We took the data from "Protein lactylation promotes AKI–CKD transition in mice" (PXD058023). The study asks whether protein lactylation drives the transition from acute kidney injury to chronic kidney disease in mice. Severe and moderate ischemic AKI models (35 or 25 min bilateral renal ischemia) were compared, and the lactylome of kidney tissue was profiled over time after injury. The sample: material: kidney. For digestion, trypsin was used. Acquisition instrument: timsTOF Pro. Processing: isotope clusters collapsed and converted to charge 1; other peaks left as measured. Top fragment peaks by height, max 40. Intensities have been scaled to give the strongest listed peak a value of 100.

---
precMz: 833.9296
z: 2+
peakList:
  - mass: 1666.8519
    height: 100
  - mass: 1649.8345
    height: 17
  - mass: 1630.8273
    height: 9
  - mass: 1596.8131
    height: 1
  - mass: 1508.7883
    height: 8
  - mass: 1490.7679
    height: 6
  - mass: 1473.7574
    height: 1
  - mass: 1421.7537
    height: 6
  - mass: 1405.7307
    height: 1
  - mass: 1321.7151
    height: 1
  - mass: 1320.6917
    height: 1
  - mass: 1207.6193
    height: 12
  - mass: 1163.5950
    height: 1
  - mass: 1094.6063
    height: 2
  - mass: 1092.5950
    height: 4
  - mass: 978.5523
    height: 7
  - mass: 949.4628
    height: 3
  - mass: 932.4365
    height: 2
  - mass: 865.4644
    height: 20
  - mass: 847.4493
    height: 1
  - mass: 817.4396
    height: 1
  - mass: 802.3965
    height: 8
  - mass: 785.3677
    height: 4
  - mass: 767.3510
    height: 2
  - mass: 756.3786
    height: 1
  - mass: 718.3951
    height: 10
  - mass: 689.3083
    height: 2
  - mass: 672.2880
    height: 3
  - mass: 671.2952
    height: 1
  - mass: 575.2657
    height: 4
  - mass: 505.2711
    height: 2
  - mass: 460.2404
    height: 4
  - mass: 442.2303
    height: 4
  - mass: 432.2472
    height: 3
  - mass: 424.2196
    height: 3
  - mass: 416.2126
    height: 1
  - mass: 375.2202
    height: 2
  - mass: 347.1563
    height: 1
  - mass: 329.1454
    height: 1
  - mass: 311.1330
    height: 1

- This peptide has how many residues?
  14 residues.

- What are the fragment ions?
  375.2202 y3+ +LDK, 718.3951 y5+ +K[+86.0368]E, 865.4644 y6+ +F, 978.5523 y7+ +L, 1092.5950 y8+ +N, 1207.6193 y9+ +D, 1320.6917 y10+ +L, 1421.7537 y11+ +T, 1508.7883 y12+ +S, 347.1563 b4+, 460.2404 b5+ +L, 575.2657 b6+ +D, 689.3083 b7+ +N, 802.3965 b8+ +L, 949.4628 b9+ +F, 1163.5950 b10+ +K[+86.0368], 1405.7307 b12+ +EL, 847.4493 y6-H2O+, 1490.7679 y12-H2O+, 329.1454 b4-H2O+, 442.2303 b5-H2O+, 671.2952 b7-H2O+, 672.2880 b7-NH3+, 785.3677 b8-NH3+, 932.4365 b9-NH3+, 432.2472 a5+, 1666.8519 precursor+

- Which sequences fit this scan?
  1) ASSTLDNLFK[+86.0368]ELDK: highly likely, 90%

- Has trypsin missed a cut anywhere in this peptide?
  There are none.

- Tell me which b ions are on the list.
  b4, b5, b6, b7, b8, b9, b10 and b12.

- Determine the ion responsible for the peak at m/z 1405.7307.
  The m/z 1405.7307 peak is b12+, meaning the first 12 residues (ASSTLDNLFKEL), charge 1+.

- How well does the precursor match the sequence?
  Expected m/z 833.9303; deviation -0.9 ppm.